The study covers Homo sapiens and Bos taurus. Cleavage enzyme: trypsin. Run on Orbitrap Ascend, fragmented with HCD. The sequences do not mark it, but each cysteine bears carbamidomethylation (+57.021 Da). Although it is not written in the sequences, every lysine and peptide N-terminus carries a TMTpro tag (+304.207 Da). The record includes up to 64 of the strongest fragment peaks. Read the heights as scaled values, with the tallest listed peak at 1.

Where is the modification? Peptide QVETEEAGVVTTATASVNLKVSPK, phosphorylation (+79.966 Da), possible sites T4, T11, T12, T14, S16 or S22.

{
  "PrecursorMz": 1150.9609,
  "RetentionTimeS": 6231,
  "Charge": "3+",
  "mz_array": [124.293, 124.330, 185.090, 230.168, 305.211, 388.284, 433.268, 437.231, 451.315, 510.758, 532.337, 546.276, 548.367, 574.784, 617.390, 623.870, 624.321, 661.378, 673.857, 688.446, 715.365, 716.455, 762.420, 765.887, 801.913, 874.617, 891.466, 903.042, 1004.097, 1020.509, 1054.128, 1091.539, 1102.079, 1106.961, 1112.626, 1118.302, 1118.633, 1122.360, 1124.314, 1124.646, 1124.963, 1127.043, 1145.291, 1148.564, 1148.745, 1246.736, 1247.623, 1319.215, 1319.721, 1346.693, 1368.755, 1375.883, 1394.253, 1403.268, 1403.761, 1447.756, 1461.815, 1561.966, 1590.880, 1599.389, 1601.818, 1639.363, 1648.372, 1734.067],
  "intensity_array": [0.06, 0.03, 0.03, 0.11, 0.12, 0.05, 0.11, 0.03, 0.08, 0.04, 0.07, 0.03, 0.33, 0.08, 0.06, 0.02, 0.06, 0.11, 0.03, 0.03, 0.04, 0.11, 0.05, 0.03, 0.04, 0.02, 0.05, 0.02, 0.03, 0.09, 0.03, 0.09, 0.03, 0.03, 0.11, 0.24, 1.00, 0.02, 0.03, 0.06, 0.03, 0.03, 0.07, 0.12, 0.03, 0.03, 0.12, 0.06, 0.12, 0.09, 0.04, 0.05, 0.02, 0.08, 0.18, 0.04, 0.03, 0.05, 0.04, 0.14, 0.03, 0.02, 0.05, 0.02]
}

Modified at S22: QVETEEAGVVTTATASVNLKVS[+79.9663]PK. The ion evidence from y3 at 715.365, b20^2 at 1319.215 and b21^2 at 1368.755 matches a modified S22 and not a modification on S16. The signal assigned to y3 at 715.365, b20^2 at 1319.215 and b21^2 at 1368.755 is compatible with S22 and not with T14. y3 at 715.365, b20^2 at 1319.215 and b21^2 at 1368.755 can be matched with the modification on S22, but not with it on T12.

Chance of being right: 99%
Explained peaks: {"305.211": "whole tag", "433.268": "b1", "451.315": "y1", "532.337": "b2", "548.367": "y2", "617.390": "y3-98", "623.870": "y5^2", "661.378": "b3", "688.446": "y7-98^2", "715.365": "y3", "716.455": "y4-98", "762.420": "b4", "891.466": "b5", "903.042": "y12-98^2", "1004.097": "y14-98^2", "1020.509": "b6", "1091.539": "b7", "1118.302": "prec-98^3", "1145.291": "prec-17^3", "1148.564": "b8", "1148.745": "y5-98", "1246.736": "y5", "1247.623": "b9", "1319.215": "b20^2", "1319.721": "b20^2+i", "1346.693": "b10", "1368.755": "b21^2", "1375.883": "y7-98", "1403.268": "b22-98^2", "1403.761": "b22-98^2+i", "1447.756": "b11", "1561.966": "y9-98", "1601.818": "b13-18", "1734.067": "y11-98"}